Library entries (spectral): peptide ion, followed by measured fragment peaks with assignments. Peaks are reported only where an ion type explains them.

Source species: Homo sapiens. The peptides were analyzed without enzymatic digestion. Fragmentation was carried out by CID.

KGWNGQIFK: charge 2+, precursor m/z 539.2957
```text
276.168  4 y2-H2O
294.181  31 y2
354.188  4 b3-H2O
407.263  8 y3
469.219  5 b4-NH3
530.283  13 p-H2O²⁺
530.783  100 p-NH3²⁺
592.344  16 y5
671.326  12 b6
706.387  18 y6
767.378  11 b7-NH3
784.412  47 b7
892.462  16 y7
914.454  7 b8-NH3
931.476  26 b8
949.490  79 y8
```
Confidence: very high

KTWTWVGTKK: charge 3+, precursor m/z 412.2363
```text
129.102  5 y1-H2O
159.092  8 imm(W)
217.143  8 y4²⁺
230.150  2 b2
257.671  4 y5-H2O²⁺
266.676  24 y5²⁺
269.162  3 int GTK-H2O
275.208  2 y2
287.171  2 int GTK
288.134  3 int TW
343.178  7 b5-H2O²⁺
343.668  11 b5-NH3²⁺
351.206  2 y6-NH3²⁺
352.182  21 b5²⁺
359.716  5 y6²⁺
376.255  4 y3
393.203  3 b6-NH3²⁺
401.717  7 b6²⁺
406.233  20 p-H2O³⁺
406.562  100 p-NH3³⁺
415.267  7 y4-H2O
416.229  2 b3
433.277  100 y4
499.267  6 b4-H2O
500.253  4 b4-NH3
503.282  7 y8²⁺
514.336  2 y5-H2O
517.277  12 b4
532.346  36 y5
544.800  7 b9²⁺
553.803  50 y9²⁺
685.346  4 b5-H2O
686.328  9 b5-NH3
703.356  30 b5
718.421  2 y6
819.474  2 y7
```
Confidence: very high